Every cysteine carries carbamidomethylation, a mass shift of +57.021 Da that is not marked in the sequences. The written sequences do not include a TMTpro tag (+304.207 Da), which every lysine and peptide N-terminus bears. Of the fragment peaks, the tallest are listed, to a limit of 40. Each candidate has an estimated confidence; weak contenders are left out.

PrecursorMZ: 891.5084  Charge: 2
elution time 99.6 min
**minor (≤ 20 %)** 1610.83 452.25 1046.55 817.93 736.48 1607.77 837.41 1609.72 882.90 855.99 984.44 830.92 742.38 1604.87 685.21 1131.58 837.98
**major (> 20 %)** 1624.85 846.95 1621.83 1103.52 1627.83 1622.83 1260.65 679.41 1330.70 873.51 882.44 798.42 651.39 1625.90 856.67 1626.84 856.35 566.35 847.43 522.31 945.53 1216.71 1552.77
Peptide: M(ox)NVIGNPGVEK [0.85]
Modifications: oxidation on M1 | Precursor mass error: +1.1 ppm | Share of listed intensity explained: 23% | Bonds covered: 4 of 10 | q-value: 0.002 | Neutral mass: 1781.002 Da
Labelled peaks: 679.41 [y3], 736.48 [y4], 1216.71 [y9], 1330.70 [y10], 452.25 [b1], 566.35 [b2], 1046.55 [b7], 1103.52 [b8], 882.44 [p-H2O++]

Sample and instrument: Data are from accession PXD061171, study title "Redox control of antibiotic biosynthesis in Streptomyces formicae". The sample material stems from Streptomyces formicae. Experimental condition: material: whole-cell biomass; medium: SFM agar; time: 5 days growth. The digestion used trypsin. MS instrument: Orbitrap Eclipse | fragmentation: CID. Fragments were measured at unit resolution, so match them within 0.5 m/z.